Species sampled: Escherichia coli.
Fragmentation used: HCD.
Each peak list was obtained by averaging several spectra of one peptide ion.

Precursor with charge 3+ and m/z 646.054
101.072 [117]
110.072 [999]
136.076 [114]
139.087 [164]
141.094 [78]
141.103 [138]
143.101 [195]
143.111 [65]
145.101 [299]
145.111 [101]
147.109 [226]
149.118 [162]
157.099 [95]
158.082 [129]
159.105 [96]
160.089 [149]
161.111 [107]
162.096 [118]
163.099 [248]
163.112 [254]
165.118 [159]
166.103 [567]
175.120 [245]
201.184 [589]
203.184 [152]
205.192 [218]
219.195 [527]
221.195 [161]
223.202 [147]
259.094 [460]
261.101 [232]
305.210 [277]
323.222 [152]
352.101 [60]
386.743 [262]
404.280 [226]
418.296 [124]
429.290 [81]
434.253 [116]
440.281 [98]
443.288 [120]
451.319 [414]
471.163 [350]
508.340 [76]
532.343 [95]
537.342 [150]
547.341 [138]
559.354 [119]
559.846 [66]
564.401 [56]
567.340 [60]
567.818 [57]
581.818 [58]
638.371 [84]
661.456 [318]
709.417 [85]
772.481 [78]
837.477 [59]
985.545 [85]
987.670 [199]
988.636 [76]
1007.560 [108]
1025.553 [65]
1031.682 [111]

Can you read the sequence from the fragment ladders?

The precursor's neutral mass is 1935.140 Da, given m/z 646.054 and charge 3+.

The y ladder begins at 19.018 (water plus a proton) and is read from the C-terminus:
y1 451.319: +432.301 = K(+304.21)
y2 564.401: +113.082 = L/I
y3 661.456: +97.055 = P
Delta (MH+ - last y): 1274.69 = an open gap

b ladder as read from the N-terminus, with a proton (1.007) as the base:
b1 404.280: +403.273 = V with the terminal +304.21
b2 567.340: +163.060 = Y
b3 638.371: +71.031 = A
b4 709.417: +71.046 = A
b5 837.477: +128.060 = Q
b7 1025.553: +188.076 = a mass that would fit G + M, or S + T

Between the cleavages of b 1025.553 and y 661.456, by the precursor mass: 250.15 = a mass that would fit H + L/I

Together the steps give (+304.21)-VYAAQ[188.076 Da][250.15 Da]PLK(+304.21), with each open stretch written as its mass. I and L are not distinguished.

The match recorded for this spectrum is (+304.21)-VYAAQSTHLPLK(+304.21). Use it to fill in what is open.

- ST: calculated 188.080, observed 188.076
- HL: calculated 250.143, observed 250.15
Its calculated mass is 1935.140 Da, and the precursor gives 1935.140.

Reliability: 99%
Marked peaks: immonium Q 101.072, immonium H 110.072, immonium Y 136.076, cleaved tag 305.210, b1 404.280, y1 451.319, y2 564.401, b2 567.340, b8++ 581.818, b3 638.371, y3 661.456, b4 709.417, b5 837.477, b7 1025.553